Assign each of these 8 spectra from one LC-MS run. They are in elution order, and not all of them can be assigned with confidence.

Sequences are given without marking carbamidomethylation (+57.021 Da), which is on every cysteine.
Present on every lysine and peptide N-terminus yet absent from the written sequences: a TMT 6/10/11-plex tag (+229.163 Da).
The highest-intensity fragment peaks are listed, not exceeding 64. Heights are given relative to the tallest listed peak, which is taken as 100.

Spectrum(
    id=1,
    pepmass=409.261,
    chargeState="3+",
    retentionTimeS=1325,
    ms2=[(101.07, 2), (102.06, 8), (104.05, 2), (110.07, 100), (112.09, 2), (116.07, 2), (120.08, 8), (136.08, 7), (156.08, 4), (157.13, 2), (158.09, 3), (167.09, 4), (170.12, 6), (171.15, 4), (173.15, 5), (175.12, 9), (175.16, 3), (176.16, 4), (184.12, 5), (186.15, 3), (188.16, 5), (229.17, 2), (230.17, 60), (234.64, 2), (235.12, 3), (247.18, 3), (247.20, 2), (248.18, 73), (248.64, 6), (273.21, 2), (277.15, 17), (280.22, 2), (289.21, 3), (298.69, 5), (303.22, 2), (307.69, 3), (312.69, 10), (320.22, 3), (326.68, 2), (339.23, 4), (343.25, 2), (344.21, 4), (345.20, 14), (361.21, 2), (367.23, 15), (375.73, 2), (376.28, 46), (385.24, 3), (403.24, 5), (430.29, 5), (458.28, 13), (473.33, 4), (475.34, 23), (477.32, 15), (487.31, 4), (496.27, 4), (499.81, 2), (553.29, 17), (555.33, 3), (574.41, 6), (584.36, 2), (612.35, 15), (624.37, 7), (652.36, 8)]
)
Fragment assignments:
376.28 y1
475.34 y2
574.41 y3
367.23 b1
184.12 b1++
496.27 b2
248.64 b2++
553.29 b3
277.15 b3++
652.36 b4
326.68 b4++
339.23 a1
624.37 a4
102.06 E immonium
110.07 H immonium
230.17 tag ion
Possible peptides:
1. HEGVVVK: 98%
Formula: C50[13C]8H98N12[15N]2O14; Cleavages seen: 6 of 6; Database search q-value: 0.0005; From protein: Glycine amidinotransferase (GATM, A0A669CI50); Species: Oreochromis niloticus

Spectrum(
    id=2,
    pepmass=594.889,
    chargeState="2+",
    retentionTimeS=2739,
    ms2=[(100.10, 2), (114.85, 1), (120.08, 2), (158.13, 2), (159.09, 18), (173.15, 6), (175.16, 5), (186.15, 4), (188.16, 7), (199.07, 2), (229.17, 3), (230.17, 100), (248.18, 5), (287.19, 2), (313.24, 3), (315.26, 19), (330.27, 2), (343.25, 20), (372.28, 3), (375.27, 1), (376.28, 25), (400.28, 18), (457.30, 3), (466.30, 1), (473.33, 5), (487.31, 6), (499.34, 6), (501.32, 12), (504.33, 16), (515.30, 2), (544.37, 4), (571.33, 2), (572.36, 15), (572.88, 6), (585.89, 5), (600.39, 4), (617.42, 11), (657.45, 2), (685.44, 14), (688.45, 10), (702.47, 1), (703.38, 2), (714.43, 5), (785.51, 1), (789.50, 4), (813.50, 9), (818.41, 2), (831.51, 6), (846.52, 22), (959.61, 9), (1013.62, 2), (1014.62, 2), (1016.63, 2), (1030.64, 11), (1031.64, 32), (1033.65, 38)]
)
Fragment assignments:
376.28 y1
504.33 y2
617.42 y3
688.45 y4
789.50 y5
846.52 y6
343.25 b1
400.28 b2
501.32 b3
572.36 b4
685.44 b5
813.50 b6
487.31 y2-NH3
600.39 y3-NH3
315.26 a1
372.28 a2
473.33 a3
544.37 a4
657.45 a5
785.51 a6
585.89 precursor-H2O++
230.17 tag ion
Possible peptides:
1. LGTALQK: 70%
2. IGTALQK: 30%

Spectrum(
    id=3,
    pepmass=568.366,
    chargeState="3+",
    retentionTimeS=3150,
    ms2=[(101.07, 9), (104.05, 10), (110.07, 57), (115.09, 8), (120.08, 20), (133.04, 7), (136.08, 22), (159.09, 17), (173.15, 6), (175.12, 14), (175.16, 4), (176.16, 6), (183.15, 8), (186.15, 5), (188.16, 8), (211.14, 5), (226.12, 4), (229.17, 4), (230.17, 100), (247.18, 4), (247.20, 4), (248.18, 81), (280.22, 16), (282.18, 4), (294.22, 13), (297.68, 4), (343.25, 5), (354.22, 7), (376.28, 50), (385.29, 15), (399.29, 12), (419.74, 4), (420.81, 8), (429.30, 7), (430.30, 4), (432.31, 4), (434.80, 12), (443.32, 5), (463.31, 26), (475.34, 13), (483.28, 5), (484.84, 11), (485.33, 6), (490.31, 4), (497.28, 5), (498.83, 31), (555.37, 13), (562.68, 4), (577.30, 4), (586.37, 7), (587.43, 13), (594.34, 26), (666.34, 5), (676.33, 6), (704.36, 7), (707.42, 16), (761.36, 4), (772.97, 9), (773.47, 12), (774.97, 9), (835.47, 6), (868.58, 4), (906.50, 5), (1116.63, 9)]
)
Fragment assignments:
376.28 y1
463.31 y2
297.68 y3++
354.22 y4++
587.43 b1
294.22 b1++
399.29 b3++
434.80 b4++
498.83 b5++
282.18 internal PLA
101.07 Q immonium
104.05 M immonium
230.17 tag ion
Possible peptides:
1. KPLAQLMSK: 99%
Formula: C69[13C]12H142N15[15N]3O18S; Cleavages seen: 7 of 8; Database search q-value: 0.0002; From protein: Glycogen debranching enzyme (AGL, A0A669CAN1); Species: Oreochromis niloticus

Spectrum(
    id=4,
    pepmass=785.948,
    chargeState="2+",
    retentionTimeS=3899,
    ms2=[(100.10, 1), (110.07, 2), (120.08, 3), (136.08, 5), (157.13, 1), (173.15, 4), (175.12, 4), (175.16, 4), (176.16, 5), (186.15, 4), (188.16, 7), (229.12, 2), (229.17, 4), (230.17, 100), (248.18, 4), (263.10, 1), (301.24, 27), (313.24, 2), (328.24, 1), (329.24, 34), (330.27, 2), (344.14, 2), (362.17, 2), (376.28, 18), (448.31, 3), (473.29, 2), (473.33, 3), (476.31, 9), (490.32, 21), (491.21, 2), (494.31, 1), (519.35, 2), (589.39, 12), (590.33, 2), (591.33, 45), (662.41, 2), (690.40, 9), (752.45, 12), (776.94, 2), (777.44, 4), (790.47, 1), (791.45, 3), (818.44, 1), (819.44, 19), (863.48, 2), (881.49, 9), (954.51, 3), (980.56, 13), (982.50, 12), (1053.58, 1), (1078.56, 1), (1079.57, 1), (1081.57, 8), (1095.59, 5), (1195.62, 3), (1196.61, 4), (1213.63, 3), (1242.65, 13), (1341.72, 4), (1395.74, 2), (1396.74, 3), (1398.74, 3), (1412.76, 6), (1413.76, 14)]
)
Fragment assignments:
376.28 y1
490.32 y2
589.39 y3
752.45 y4
881.49 y5
980.56 y6
1095.59 y7
1242.65 y8
329.24 b1
476.31 b2
591.33 b3
690.40 b4
819.44 b5
982.50 b6
1081.57 b7
1195.62 b8
473.29 y2-NH3
863.48 y5-H2O
1078.56 y7-NH3
301.24 a1
448.31 a2
662.41 a4
791.45 a5
954.51 a6
1053.58 a7
776.94 precursor-H2O++
777.44 precursor-NH3++
229.12 internal VE
263.10 internal FD
344.14 internal DVE
362.17 internal FDV
491.21 internal FDVE
120.08 F immonium
136.08 Y immonium
230.17 tag ion
1079.57 y7-NH3 isotope
Possible peptides:
1. VFDVEYVNK: 99%
Formula: C68[13C]8H117N13[15N]2O20; Cleavages seen: 8 of 8; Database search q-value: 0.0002; From protein: N-acylethanolamine-hydrolyzing acid amidase (NAAA, A0A669F8C8); Species: Oreochromis niloticus

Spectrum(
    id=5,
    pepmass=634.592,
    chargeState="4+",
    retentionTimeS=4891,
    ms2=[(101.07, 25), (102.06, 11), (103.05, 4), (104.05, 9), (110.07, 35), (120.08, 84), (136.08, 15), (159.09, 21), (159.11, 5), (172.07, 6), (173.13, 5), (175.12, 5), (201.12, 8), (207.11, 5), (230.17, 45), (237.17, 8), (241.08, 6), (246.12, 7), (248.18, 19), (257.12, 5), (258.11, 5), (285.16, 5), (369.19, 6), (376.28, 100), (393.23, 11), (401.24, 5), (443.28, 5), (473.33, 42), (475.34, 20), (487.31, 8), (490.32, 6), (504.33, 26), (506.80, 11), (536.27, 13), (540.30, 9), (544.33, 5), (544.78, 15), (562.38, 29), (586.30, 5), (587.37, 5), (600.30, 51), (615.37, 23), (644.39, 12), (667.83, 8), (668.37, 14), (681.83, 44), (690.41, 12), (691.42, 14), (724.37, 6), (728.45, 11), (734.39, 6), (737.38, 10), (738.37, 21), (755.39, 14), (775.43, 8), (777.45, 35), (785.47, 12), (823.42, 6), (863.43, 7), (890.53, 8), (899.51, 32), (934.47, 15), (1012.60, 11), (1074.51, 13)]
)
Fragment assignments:
376.28 y1
475.34 y2
562.38 y3
691.42 y4
734.39 b4
863.43 b5
934.47 b6
536.27 b7++
600.30 b8++
681.83 b9++
738.37 b10++
823.42 b12++
401.24 y5-H2O++
257.12 internal GAQ
258.11 internal QE
101.07 Q immonium
102.06 E immonium
110.07 H immonium
120.08 F immonium
136.08 Y immonium
230.17 tag ion
Possible peptides:
1. ELFDEAHQYILGAQESVK: 99%
Formula: C109[13C]8H181N25[15N]2O35; Cleavages seen: 12 of 17; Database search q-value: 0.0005; From protein: glutathione transferase (ddt, I3KP17); Species: Oreochromis niloticus

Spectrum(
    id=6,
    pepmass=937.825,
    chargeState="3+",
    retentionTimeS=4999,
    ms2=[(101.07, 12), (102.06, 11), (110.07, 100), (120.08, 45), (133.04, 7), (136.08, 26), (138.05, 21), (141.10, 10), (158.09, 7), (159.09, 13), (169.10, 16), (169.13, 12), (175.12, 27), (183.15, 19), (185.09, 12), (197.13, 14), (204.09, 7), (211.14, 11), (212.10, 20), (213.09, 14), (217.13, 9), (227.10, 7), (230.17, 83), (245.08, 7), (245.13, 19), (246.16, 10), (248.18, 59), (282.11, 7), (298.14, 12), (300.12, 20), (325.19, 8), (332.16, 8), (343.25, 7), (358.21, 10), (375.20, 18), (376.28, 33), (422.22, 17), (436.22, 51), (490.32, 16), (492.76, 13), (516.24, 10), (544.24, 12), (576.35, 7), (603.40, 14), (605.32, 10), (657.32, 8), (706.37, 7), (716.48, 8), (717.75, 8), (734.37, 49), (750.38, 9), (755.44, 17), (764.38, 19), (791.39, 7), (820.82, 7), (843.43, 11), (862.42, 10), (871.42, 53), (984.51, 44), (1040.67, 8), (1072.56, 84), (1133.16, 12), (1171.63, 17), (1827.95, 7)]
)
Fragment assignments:
175.12 y1
246.16 y2
375.20 y3
791.39 y7
862.42 y8
1072.56 y10
1171.63 y11
1827.95 y17
605.32 b3
734.37 b4
871.42 b5
436.22 b5++
984.51 b6
492.76 b6++
764.38 b11++
158.09 y1-NH3
706.37 a4
843.43 a5
169.13 internal VP-CO
183.15 internal IP-CO
185.09 internal SP
197.13 internal VP
211.14 internal IP
213.09 internal PD
217.13 internal PF-CO
245.08 internal DE
245.13 internal PF
282.11 internal PDS-H2O
300.12 internal PDS
332.16 internal SPF
358.21 internal PFI
544.24 internal PDSPF
657.32 internal PDSPFI
102.06 E immonium
110.07 H immonium
120.08 F immonium
230.17 tag ion
Possible peptides:
1. FNNEHIPDSPFIVPIATLSDEAR: 99%
Formula: C124[13C]4H196N31[15N]O39; Cleavages seen: 12 of 22; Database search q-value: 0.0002; From protein: Filamin C (FLNC, A0A669BCI9); Species: Oreochromis niloticus

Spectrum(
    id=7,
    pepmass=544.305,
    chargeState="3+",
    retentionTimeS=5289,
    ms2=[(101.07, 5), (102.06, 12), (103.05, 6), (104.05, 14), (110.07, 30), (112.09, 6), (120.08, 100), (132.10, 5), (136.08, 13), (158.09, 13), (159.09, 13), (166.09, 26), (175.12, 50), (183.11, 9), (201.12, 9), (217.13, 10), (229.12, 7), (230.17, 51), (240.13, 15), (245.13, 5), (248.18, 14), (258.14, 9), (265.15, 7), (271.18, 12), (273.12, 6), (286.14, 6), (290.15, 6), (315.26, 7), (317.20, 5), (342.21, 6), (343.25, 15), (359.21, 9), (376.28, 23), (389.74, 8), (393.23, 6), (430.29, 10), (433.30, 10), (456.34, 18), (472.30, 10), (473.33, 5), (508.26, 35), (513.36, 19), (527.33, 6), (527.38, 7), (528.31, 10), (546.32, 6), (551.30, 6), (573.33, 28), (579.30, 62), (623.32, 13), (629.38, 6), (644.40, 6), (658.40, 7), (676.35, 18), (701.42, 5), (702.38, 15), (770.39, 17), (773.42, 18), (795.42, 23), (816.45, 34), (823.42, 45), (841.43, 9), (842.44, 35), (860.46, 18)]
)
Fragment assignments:
175.12 y1
290.15 y2
573.33 y5
702.38 y6
343.25 b1
456.34 b2
513.36 b3
644.40 b4
701.42 b5
816.45 b6
158.09 y1-NH3
273.12 y2-NH3
315.26 a1
286.14 internal GDI
102.06 E immonium
104.05 M immonium
112.09 R-NH3 immonium
230.17 tag ion
Possible peptides:
1. LLGMGDIEGLIDR: 99%
Formula: C68[13C]4H124N17[15N]O22S; Cleavages seen: 10 of 12; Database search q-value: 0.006; From protein: Signal recognition particle 54 kDa protein (SRP54, I3K119); Species: Oreochromis niloticus

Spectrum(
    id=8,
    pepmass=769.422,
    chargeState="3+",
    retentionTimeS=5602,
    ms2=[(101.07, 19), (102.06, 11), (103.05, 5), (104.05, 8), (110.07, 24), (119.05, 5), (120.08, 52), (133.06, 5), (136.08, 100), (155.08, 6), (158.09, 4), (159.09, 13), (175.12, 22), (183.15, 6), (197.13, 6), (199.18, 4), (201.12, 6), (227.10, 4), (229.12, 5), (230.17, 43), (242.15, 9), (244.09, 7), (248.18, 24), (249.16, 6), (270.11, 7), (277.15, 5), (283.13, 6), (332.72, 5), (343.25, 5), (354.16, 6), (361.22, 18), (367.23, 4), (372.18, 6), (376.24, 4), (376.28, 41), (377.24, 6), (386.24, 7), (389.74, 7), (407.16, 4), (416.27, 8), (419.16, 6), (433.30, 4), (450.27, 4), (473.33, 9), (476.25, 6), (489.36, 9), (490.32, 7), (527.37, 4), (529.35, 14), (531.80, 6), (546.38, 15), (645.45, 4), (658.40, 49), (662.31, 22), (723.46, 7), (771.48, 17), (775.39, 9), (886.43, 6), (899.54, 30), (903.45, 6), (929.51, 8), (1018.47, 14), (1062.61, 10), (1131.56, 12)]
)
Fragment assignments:
175.12 y1
361.22 y3
476.25 y4
662.31 y6
775.39 y7
903.45 y8
1018.47 y9
1131.56 y10
416.27 b2
529.35 b3
658.40 b4
771.48 b5
899.54 b6
1062.61 b7
158.09 y1-NH3
886.43 y8-NH3
201.12 internal LD-CO
229.12 internal LD
242.15 internal LQ
244.09 internal DQ
249.16 internal YL-CO
277.15 internal YL
101.07 Q immonium
102.06 E immonium
136.08 Y immonium
230.17 tag ion
Possible peptides:
1. SVLELQYLLDQLGEDSVR: 99%
Formula: C99[13C]4H169N24[15N]O34; Cleavages seen: 14 of 17; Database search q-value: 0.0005; From protein: Cell cycle associated protein 1a (CAPRIN1, A0A669DMM7); Species: Oreochromis niloticus

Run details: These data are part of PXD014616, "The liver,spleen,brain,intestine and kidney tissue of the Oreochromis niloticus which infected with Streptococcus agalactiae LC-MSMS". Organism(s): Oreochromis niloticus niloticus. Sample details: fraction: 10. The enzyme used for digestion was trypsin. The mass spectrometer used was Q Exactive, with HCD as the fragmentation method.